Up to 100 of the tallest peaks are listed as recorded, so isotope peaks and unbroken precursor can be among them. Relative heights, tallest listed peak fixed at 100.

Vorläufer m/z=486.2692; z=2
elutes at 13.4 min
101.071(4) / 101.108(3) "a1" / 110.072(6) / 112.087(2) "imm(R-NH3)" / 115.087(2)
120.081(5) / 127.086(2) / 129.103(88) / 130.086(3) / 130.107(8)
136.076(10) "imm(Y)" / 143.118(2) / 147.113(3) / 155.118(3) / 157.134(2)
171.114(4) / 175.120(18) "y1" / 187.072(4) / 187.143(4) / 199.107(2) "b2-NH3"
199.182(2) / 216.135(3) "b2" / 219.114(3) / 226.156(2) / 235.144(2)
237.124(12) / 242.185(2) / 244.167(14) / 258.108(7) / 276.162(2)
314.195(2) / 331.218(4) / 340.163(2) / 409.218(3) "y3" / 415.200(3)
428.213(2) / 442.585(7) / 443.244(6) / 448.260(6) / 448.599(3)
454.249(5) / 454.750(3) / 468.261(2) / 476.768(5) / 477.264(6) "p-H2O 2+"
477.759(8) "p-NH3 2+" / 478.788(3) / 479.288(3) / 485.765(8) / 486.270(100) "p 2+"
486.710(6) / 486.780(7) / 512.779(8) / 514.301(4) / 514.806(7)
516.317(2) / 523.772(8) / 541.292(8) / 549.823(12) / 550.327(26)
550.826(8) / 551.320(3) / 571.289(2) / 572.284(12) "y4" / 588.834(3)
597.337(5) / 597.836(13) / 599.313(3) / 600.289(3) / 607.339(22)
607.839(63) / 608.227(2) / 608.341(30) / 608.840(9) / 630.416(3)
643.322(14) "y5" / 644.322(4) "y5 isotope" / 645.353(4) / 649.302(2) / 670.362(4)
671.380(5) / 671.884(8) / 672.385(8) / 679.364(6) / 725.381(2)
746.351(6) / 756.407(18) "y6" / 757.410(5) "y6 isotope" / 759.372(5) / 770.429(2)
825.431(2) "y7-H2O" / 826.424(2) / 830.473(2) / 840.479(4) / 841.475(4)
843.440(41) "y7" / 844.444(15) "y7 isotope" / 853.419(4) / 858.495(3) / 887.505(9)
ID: KSLAYAYR
Confidence: near certain
Mods: none | Calculated monoisotopic mass: 970.5236 Da | Precursor mass error: +0.2 ppm | Share of listed intensity explained: 31% | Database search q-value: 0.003 | Observed mass: 970.524 Da | Residues the ladder does not order: A6-Y7

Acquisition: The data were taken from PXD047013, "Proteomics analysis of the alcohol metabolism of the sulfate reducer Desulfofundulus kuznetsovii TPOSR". Sampled organism(s): Desulfofundulus sp. TPOSR. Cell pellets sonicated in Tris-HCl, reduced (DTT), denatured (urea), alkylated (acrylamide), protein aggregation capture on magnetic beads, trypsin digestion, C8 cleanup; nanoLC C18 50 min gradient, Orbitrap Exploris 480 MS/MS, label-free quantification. Experimental condition: strain: TPOSR (DSM 110707); genome: GCF_011393055.1; material: cells; treatment: lactate (20 mM) as electron donor; time: mid-exponential phase. Cleaved with trypsin. Instrument: Orbitrap Exploris 480, HCD.